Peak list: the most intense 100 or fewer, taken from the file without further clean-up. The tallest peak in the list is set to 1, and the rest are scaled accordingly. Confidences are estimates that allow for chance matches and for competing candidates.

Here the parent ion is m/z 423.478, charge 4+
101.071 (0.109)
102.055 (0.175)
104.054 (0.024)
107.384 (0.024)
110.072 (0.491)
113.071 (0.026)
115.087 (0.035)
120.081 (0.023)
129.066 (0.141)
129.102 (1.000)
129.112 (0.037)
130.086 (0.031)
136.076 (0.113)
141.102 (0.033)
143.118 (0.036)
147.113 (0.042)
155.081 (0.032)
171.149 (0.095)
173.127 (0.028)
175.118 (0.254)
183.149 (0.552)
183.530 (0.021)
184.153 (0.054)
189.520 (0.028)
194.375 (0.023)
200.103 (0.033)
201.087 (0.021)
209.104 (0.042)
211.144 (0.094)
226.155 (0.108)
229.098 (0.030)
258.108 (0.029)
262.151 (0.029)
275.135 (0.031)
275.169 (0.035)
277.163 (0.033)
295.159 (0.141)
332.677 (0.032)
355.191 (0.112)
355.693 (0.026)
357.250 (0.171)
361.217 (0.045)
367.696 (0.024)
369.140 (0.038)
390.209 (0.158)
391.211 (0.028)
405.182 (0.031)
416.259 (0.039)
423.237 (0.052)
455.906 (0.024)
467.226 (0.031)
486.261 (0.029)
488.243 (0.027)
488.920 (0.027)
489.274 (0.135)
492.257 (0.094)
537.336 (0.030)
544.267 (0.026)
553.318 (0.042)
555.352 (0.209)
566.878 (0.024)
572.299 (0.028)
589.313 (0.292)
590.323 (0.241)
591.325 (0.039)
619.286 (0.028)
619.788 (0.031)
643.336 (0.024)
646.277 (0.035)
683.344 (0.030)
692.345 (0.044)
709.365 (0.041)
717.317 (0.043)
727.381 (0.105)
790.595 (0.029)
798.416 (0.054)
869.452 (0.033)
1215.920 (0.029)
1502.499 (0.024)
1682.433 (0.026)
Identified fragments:
- 175.12: y1 +R
- 416.26: y4 +GIA
- 553.32: y5 +H
- 277.16: y5++
- 544.27: b6
- 643.34: b7 +V
- 332.68: y6-NH3++
- 101.07: Imm-Q
- 110.07: Imm-H
- 129.11: Imm-R
Peptide call: KDATGAVAPAGAQHGIAR
How sure: highly likely
Molecular formula: C71H119N25O23
Theoretical neutral mass: 1689.8911 Da
Share of listed intensity explained: 16%
Backbone bonds with an ion: 5 of 17
Precursor neutral mass: 1689.883 Da
Order taken from the database: K1-A6, A8-Q13, G15-A17
Likely also present: PIPKEEQAAHTVSQR (4+), giving b2 211.14, y3 390.21, y4 489.27, y5 590.32, y6 727.38, y7 798.42, y8 869.45

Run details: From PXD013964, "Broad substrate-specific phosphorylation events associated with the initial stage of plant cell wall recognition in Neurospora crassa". Source organism: Neurospora crassa. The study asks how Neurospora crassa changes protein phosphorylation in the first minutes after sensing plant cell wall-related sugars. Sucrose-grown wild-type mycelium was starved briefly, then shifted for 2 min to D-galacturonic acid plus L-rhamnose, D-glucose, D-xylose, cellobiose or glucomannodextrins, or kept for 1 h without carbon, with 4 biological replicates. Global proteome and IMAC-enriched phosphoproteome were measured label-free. Sample details: strain: FGSC 2489; genotype: wild type; medium: Vogel's salts, pre-grown on 2% sucrose; treatment: glucomannodextrins; dose: 2 mM; time: 2 minute. Peptides were generated by digestion with trypsin. Instrument of acquisition: Q Exactive.